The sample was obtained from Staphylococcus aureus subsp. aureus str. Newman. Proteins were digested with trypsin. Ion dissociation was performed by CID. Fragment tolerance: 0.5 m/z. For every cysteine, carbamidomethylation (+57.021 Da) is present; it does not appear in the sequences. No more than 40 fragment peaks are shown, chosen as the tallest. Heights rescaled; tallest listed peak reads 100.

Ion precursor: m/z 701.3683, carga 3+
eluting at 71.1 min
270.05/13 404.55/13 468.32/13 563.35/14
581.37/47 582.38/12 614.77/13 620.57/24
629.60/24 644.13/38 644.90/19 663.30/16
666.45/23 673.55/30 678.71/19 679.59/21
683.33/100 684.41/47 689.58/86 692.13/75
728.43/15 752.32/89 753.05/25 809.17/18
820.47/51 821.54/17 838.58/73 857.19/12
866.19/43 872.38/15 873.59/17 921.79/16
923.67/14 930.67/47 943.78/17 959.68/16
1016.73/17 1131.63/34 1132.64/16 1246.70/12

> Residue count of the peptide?
19 amino acid residues.

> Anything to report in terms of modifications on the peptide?
Yes. Modification(s): a heavy SILAC label on K18 and a heavy SILAC label on R19.

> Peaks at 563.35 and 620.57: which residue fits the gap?
Observed difference: 57.22. Matching residue: glycine (G). Residue mass: 57.02.

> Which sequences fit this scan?
ELENITGHTIADSTGEIK(+8)R(+10) (99%)

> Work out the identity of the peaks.
y13^3 or b4-H2O = 468.32, y4 = 563.35, b5-H2O or b11-H2O^2 = 581.37, y5 = 620.57, y12^2 = 673.55, y14^2 = 752.32, y15^2 = 809.17, y16-H2O^2 = 857.19, y16^2 = 866.19, y8 = 923.67, y17^2 = 930.67, b18^2 = 959.68

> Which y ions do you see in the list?
y4, y5, y8, y12, y14, y15, y16 and y17.

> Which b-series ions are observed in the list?
b18.

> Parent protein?
Uncharacterized protein (NWMN_0647, A0A0H3K6N5), residues 22 to 40.